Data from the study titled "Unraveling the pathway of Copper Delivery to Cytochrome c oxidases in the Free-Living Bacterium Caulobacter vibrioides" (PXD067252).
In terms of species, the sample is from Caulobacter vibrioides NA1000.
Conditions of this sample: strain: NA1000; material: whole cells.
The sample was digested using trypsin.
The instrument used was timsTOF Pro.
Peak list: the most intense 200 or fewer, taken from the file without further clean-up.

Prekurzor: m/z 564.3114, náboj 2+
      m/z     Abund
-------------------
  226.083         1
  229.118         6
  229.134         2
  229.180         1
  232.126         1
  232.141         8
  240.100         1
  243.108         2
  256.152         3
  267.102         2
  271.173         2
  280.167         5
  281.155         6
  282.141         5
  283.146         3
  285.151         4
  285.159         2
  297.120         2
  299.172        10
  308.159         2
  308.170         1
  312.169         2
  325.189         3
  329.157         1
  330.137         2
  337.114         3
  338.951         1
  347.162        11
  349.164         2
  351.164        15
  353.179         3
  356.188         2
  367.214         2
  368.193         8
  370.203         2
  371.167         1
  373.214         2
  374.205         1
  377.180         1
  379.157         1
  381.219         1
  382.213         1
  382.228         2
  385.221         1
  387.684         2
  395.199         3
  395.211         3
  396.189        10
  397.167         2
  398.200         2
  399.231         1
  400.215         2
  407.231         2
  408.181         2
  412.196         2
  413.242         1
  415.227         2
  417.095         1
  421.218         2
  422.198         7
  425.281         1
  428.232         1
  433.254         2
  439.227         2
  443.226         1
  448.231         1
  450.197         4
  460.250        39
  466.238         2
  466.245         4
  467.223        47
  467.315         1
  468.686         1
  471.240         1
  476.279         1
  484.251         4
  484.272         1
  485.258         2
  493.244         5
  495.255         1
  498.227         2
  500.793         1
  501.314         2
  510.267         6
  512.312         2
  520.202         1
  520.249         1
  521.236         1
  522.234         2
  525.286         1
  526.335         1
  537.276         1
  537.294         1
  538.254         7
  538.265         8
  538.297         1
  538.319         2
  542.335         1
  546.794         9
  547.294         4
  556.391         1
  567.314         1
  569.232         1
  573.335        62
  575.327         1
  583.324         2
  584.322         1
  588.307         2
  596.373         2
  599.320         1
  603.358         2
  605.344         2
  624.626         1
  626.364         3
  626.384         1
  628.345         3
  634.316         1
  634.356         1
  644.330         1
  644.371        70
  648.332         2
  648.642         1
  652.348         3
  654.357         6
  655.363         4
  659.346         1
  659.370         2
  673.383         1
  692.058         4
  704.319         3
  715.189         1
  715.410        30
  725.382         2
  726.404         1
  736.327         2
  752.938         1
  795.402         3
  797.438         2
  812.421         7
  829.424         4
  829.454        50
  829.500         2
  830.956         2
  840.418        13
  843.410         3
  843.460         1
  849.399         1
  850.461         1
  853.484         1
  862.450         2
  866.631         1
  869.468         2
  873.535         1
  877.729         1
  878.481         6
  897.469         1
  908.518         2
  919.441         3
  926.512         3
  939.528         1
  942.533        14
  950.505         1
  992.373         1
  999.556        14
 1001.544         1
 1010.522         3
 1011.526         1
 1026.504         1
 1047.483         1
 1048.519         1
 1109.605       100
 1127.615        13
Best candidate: QGLNAALLDGR 0.99
Mods: none
Elemental formula: C47H82N16O16
Calculated mass: 1126.6095 Da
Precursor mass error: -1.1 ppm
Share of listed intensity explained: 52%
Protein match: Vitamin B12 receptor (CCNA_01826, A0A0H3C7I0)
Taxon: Caulobacter vibrioides
Neutral mass: 1126.608 Da
Residues the ladder does not order: G10-R11
Marked peaks: 229.12: internal LD, 232.14: y2, 271.17: a3, 282.14: b3-NH3, 299.17: b3, 329.16: y3-H2O, 330.14: y3-NH3, 347.16: y3, 395.20: b4-H2O, 396.19: b4-NH3, 413.24: internal ALLD, 415.23: y8^2+, 443.23: y4-NH3, 460.25: y4, 466.24: b5-H2O, 467.22: b5-NH3, 484.25: b5, 485.26: b5 iso1, 537.28: b6-H2O, 538.27: b6-NH3, 573.34: y5, 626.36: y6-H2O, 644.37: y6, 715.41: y7, 812.42: y8-NH3, 829.45: y8, 878.48: b9-H2O, 942.53: y9, 999.56: y10, 1127.62: p